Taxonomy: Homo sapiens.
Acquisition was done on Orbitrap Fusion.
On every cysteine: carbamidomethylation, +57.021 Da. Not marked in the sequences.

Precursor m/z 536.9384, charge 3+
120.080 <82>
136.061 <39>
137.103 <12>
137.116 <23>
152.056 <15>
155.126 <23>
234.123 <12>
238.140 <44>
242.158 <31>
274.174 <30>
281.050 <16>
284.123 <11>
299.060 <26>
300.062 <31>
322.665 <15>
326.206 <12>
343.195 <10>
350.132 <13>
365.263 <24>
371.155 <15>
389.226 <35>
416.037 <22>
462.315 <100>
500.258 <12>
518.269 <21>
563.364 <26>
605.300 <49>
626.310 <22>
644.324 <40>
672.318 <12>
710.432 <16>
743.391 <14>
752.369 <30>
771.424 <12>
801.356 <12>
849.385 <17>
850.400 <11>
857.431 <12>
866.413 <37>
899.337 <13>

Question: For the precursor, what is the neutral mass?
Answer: The expression (m/z − 1.00728) × 3 evaluates to 1607.793 Da.

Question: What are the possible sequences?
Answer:
1. K(+8)HPDASVNFSEFSK(+8), 99%

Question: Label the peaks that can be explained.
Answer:
mz,ion
120.08,imm F
137.12,y1-H2O
155.13,y1
242.16,y2
274.17,b2
284.12,int(PDA)
322.67,b6^2
371.16,int(PDAS)
389.23,y3
500.26,y4-H2O
518.27,y4
605.30,y5
626.31,b6-H2O
644.32,b6
743.39,b7
752.37,y6
849.39,y7-NH3
850.40,y7-NH3+i
857.43,b8
866.41,y7

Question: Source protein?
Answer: High mobility group protein B1 (HMGB1, P09429), residues 30 to 43.